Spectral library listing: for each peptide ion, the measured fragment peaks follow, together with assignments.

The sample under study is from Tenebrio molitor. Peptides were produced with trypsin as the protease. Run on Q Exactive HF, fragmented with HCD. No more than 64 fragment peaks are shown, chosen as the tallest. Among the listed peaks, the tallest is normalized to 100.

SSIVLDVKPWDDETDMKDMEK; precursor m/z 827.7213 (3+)
BEGIN PEAKS
(110.072 15.9)
(120.081 18.1)
(127.087 12.4)
(129.102 100.0) [y1-H2O+]
(130.086 17.9) [y1-NH3+]
(136.076 19.7)
(143.118 9.7)
(147.113 31.7) [y1+]
(159.091 17.1) [imm(W)]
(175.071 10.9) [b2+]
(175.119 11.9)
(183.113 12.0)
(185.165 16.5)
(187.144 14.1)
(197.128 7.4)
(200.139 61.8)
(201.122 7.4)
(213.160 14.2)
(215.139 13.9)
(228.134 36.4)
(228.170 20.3)
(229.116 8.1)
(243.134 8.3)
(256.167 8.6)
(260.196 12.1)
(270.145 53.1) [b3-H2O+]
(285.156 19.6)
(288.155 34.9) [b3+]
(303.148 10.3)
(328.187 25.5) [int VLD]
(331.145 9.3)
(387.224 14.1) [b4+]
(407.194 10.9) [y3+]
(522.224 10.4) [y4+]
(646.343 7.0)
(659.909 16.0)
(660.410 48.2)
(660.911 66.1)
(694.873 15.9)
(742.451 21.1)
(773.972 11.2)
(774.477 24.3)
(781.355 11.9) [y6+]
(818.393 7.9)
(820.332 24.2) [y13++]
(842.462 7.1)
(851.455 12.5)
(879.478 7.0)
(884.380 12.2) [y14++]
(933.920 8.7) [y15++]
(969.630 10.1)
(970.617 9.9)
(991.426 10.0) [y16++]
(997.426 8.5) [y8+]
(1026.471 8.0)
(1047.972 13.1) [y17++]
(1097.512 14.1) [y18++]
(1170.606 7.1)
(1252.570 7.2)
(1253.574 7.4)
(1291.665 7.2)
(1319.818 10.9)
(1320.834 16.5)
(1639.665 41.1) [y13+]
END PEAKS
Posterior probability: 0.99